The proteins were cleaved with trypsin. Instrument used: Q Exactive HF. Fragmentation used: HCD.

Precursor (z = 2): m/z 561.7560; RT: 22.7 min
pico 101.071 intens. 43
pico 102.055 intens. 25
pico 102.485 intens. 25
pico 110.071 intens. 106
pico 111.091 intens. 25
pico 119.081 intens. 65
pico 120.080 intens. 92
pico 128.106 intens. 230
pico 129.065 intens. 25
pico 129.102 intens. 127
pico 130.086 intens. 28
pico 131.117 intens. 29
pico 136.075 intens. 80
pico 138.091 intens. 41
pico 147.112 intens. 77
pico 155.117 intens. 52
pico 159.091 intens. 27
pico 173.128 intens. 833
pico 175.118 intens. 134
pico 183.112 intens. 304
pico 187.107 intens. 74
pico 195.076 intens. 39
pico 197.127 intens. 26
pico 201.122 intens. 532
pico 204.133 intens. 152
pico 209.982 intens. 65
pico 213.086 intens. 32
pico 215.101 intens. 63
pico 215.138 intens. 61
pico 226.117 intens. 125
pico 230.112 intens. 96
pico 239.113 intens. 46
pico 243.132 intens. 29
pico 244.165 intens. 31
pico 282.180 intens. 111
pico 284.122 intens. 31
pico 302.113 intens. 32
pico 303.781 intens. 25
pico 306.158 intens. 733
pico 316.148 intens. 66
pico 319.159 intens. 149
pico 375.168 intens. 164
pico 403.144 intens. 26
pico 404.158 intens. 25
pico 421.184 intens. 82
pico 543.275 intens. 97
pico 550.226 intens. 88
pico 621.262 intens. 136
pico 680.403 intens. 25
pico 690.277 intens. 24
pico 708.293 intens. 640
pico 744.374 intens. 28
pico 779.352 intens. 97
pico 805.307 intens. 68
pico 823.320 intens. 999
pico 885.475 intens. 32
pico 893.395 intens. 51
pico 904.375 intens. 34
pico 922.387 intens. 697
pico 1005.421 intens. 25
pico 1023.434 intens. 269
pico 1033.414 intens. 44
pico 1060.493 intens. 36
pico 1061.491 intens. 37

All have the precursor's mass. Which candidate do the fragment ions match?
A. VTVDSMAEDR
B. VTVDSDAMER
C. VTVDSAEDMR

The answer is VTVDSAEDMR, option C. How many b and y ions does each candidate match? 7 for A, 7 for B and 10 for C.

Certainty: confident, 99%
Assignments: 102.055 (imm E), 173.128 (a2), 175.118 (y1), 183.112 (b2-H2O), 187.107 (VD-CO internal), 201.122 (b2), 215.101 (VD internal), 282.180 (b3-H2O), 306.158 (y2), 316.148 (TVD internal), 403.144 (DSAE internal), 404.158 (y3-NH3), 421.184 (y3), 550.226 (y4), 621.262 (y5), 690.277 (y6-H2O), 708.293 (y6), 805.307 (y7-H2O), 823.320 (y7), 904.375 (y8-H2O), 922.387 (y8), 1005.421 (y9-H2O), 1023.434 (y9)